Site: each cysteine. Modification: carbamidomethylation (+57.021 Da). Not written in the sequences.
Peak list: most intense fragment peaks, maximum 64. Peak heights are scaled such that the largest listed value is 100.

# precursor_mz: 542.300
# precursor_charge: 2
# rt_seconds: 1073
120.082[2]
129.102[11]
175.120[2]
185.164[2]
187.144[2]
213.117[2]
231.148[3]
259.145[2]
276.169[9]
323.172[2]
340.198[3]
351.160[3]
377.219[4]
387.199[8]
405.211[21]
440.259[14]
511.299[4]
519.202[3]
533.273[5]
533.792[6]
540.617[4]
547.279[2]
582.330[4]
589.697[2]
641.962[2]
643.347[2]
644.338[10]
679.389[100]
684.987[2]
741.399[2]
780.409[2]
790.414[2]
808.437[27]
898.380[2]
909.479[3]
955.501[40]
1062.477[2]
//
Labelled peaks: imm(F) at 120.082; y1 at 175.120; b2-NH3 at 259.145; b2 at 276.169; y7++ at 340.198; a3 at 377.219; b3-H2O at 387.199; b3 at 405.211; y4 at 440.259; y5 at 511.299; precursor-NH3++ at 533.792; y6 at 582.330; b6 at 644.338; y7 at 679.389; b7 at 741.399; y8-H2O at 790.414; y8 at 808.437; b9 at 909.479; y9 at 955.501
Interpretation: KFEPAAPPAR, confident, 99%
Theoretical neutral mass: 1082.5873 Da | Matched intensity: 84% | Backbone bonds with an ion: 8 of 9

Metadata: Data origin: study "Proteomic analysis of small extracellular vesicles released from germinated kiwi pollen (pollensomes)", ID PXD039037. The material is from Actinidia chinensis. Experimental condition: material: extracellular vesicles from pollen; treatment: germinated pollen; medium: germination medium (10% sucrose, boric acid, calcium nitrate). Proteins were subjected to digestion with trypsin. The peptides were measured on TripleTOF 6600.